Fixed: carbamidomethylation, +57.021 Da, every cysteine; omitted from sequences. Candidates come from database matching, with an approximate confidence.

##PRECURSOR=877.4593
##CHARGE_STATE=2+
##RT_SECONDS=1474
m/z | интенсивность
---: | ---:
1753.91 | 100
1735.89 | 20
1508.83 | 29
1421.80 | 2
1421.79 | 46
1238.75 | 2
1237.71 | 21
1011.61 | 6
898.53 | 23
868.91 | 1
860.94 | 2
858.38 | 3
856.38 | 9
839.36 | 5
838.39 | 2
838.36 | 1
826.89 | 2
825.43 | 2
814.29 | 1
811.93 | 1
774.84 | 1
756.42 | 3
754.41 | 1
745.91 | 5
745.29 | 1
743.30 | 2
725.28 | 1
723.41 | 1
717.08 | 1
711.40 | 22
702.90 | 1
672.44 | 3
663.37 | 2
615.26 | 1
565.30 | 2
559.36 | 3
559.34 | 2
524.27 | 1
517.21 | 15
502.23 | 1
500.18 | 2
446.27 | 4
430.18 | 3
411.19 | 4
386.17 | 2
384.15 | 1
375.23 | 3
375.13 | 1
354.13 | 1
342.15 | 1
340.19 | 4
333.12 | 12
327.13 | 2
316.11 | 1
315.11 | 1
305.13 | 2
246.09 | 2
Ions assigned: 246.09 b2 | 305.13 a3 | 315.11 b3-H2O | 333.12 b3 | 340.19 int PEL | 375.23 y3 | 386.17 int NSPS | 430.18 b4 | 446.27 y4 | 500.18 b5-NH3 | 517.21 b5 | 524.27 int PSPEL | 559.36 y5 | 672.44 y6 | 702.90 y13-NH3 2+ | 711.40 y13 2+ | 725.28 b7-H2O | 743.30 b7 | 745.91 y14-H2O 2+ | 811.93 y15 2+ | 838.36 b8-H2O | 839.36 b8-NH3 | 856.38 b8 | 898.53 y8 | 1011.61 y9 | 1237.71 y11 | 1421.80 y13 | 1508.83 y14 | 1753.91 prec
Candidate peptides:
1. MNSPSPELPELLASIR [very strong]
Modifications: none
Elemental formula: C76H128N20O25S
Calculated mass: 1752.9080 Da
Precursor error: -2.3 ppm
Explained intensity: 72%
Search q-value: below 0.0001
Species: Akkermansia muciniphila

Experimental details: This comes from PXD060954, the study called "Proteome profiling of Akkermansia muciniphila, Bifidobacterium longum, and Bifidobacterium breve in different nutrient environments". Organism(s): Akkermansia muciniphila ATCC BAA-835. Sample conditions: strain: ATCC BAA-835; treatment: monoculture; medium: BHI base medium; material: cell pellet; time: 24 h. Proteins were subjected to digestion with trypsin. Instrument: timsTOF Pro.